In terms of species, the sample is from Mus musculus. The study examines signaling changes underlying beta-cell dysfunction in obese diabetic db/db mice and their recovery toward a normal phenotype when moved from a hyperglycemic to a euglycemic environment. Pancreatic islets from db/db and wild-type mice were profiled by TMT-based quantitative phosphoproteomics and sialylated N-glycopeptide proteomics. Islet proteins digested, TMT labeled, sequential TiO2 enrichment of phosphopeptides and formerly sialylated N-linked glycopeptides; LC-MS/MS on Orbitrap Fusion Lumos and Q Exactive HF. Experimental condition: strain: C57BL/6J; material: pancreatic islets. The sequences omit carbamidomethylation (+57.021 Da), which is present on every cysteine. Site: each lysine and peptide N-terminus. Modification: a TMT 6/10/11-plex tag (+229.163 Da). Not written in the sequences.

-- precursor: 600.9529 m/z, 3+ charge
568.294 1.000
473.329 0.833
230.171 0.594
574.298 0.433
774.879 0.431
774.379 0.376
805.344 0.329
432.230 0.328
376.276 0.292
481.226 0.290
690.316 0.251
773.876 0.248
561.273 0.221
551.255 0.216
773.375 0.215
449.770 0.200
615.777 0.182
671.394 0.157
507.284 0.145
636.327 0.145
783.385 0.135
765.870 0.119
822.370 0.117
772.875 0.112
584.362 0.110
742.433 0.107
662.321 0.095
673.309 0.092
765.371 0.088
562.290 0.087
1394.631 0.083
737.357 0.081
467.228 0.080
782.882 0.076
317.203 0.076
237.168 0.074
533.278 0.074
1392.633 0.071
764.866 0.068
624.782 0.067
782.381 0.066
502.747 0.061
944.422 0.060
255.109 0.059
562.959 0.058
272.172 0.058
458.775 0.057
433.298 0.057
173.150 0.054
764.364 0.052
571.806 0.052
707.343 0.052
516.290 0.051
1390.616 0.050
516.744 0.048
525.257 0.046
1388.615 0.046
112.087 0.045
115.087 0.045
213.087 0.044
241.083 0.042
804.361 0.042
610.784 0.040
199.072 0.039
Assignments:
376.276  y1
473.329  y2
237.168  y2²⁺
317.203  b1
432.230  b2
561.273  b3
690.316  b4
805.344  b5
481.226  b6²⁺
516.744  b7²⁺
584.362  y3-H2O
671.394  y4-H3PO4
742.433  y5-H3PO4
449.770  y6-H3PO4²⁺
507.284  y7-H3PO4²⁺
571.806  y8-H3PO4²⁺
636.327  y9-H3PO4²⁺
944.422  b6-NH3
551.255  b8-H3PO4²⁺
615.777  b9-H3PO4²⁺
533.278  a3
662.321  a4
568.294  prec-H3PO4³⁺
112.087  imm(R-NH3)
230.171  whole tag
Plausible peptides:
1) SDEEDRAS[+79.9663]EPK (0.99)
Molecular formula: C65[13C]8H120N17[15N]2O31P
Mass error: +1.4 ppm
Share of listed intensity explained: 60%
Bonds covered: 9 of 10
Taxon: Mus musculus
Precursor neutral mass: 1799.837 Da
Residues whose order the peaks leave open: S8-E9